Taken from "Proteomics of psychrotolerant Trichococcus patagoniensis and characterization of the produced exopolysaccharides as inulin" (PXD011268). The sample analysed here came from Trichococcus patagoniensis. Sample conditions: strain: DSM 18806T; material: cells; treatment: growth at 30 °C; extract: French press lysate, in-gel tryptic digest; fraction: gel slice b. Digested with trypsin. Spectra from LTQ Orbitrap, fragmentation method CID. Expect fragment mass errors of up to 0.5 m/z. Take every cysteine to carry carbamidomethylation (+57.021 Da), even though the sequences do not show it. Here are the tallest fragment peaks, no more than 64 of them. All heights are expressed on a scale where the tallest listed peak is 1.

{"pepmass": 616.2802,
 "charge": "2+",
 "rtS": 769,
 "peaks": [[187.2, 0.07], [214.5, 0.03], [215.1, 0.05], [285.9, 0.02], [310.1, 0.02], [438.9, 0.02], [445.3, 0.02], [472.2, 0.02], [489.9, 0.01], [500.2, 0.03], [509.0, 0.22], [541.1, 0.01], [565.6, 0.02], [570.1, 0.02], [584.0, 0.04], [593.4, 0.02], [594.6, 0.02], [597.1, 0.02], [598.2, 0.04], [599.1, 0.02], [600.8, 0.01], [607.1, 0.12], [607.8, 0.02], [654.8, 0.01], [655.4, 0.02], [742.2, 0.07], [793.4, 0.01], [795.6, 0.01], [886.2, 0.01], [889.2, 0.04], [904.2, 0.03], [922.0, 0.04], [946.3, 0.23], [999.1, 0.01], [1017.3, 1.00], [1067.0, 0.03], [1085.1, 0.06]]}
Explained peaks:
- y2+, 310.1
- y3+, 438.9
- y6+, 742.2
- y7+, 889.2
- y7++, 445.3
- y8+, 946.3
- y9+, 1017.3
- y9++, 509.0
- y10++, 565.6
- b2+, 215.1
- b9+, 922.0
- b10+, 1085.1
- y9-H2O++, 500.2
- b9-H2O+, 904.2
- a2+, 187.2
- parent-H2O++, 607.1
Rank 1: TIAGM[+15.9949]SSEEYK
Est. probability: 0.99
Chemical formula: C51H82N12O21S
Theoretical neutral mass: 1230.5438 Da
Intensity explained: 84%
Bonds covered: 8 of 10
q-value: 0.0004
From protein: GDP-mannose 4,6-dehydratase (gmd, A0A2T5IQ36)
Residues the ladder does not order: S6-E8